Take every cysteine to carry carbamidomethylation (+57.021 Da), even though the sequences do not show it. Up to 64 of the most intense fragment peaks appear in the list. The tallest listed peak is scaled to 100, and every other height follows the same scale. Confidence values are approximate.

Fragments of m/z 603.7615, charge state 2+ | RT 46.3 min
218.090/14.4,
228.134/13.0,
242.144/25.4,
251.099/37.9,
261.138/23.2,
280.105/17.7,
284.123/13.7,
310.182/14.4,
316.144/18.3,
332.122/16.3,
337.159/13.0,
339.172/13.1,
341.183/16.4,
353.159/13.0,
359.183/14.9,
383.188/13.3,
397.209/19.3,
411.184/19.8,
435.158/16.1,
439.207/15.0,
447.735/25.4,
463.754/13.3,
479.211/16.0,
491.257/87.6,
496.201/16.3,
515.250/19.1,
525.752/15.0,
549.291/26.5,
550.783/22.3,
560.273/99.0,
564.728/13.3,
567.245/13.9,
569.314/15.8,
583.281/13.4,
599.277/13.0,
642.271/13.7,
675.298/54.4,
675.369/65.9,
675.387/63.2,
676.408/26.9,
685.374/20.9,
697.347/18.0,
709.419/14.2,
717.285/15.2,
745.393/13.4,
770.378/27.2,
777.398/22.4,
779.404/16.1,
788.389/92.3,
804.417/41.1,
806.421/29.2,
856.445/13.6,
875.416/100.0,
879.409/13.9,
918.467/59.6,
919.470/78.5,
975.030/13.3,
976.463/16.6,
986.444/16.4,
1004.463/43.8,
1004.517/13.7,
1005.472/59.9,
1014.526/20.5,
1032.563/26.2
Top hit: SDESLDYSYK
Confidence: 0.99
Could also be: nothing close
Matched intensity: 26% | Bonds covered: 7 of 9 | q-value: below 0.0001 | Protein match: Uncharacterized protein C3H7.08c (SPBC3H7.08c, O74383) | Location: 73-82 | Residues the ladder does not order: S1-D2, Y9-K10
Fragment matches: 310.182 = y2, 397.209 = y3, 560.273 = y4, 675.298 = y5, 788.389 = y6, 875.416 = y7, 1004.463 = y8, 770.378 = y6-H2O, 986.444 = y8-H2O

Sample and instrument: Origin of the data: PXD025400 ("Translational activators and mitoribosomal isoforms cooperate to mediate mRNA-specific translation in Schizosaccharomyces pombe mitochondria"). The sample analysed here came from Schizosaccharomyces pombe 927. Proteins were cut into peptides with trypsin. Mass spectrometer used: timsTOF Pro.